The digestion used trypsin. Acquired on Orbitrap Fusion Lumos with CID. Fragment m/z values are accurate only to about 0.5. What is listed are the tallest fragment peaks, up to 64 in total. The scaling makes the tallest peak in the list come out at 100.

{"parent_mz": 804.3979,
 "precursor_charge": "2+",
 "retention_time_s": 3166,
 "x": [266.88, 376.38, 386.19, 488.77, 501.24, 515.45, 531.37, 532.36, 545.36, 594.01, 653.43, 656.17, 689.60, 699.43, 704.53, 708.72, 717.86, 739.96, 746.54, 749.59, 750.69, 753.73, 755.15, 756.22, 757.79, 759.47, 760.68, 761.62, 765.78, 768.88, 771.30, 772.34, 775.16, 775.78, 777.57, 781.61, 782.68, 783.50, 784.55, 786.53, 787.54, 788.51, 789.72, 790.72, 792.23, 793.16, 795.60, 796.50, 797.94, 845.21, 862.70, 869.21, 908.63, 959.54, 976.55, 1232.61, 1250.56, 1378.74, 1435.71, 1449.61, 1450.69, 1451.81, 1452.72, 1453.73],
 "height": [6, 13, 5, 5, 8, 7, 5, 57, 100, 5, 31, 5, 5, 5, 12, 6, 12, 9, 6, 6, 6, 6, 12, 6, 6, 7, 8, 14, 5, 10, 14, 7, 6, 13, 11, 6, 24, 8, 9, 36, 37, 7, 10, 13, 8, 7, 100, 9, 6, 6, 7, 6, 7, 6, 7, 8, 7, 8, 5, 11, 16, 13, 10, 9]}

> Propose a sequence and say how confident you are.
(+42.01)-METDLNSQDRK(+229.16) 0.99

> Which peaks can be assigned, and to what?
{"y1": 376.38, "b3-H2O": 386.19, "y6++": 488.77, "b4-H2O": 501.24, "y2-NH3": 515.45, "y2": 532.36, "y7++": 545.36, "y9++": 653.43, "y10++": 717.86, "b6": 746.54, "y4": 775.78, "prec-H2O++": 795.60, "y5": 862.70, "y6-NH3": 959.54, "y6": 976.55, "b10": 1232.61}

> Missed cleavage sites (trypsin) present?
1; cleavage was missed after R10.

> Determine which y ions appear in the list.
y1, y2, y4, y5, y6, y7, y9 and y10.

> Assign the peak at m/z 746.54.
m/z 746.54 is due to b6, that is, the first 6 residues (METDLN), charge 1+.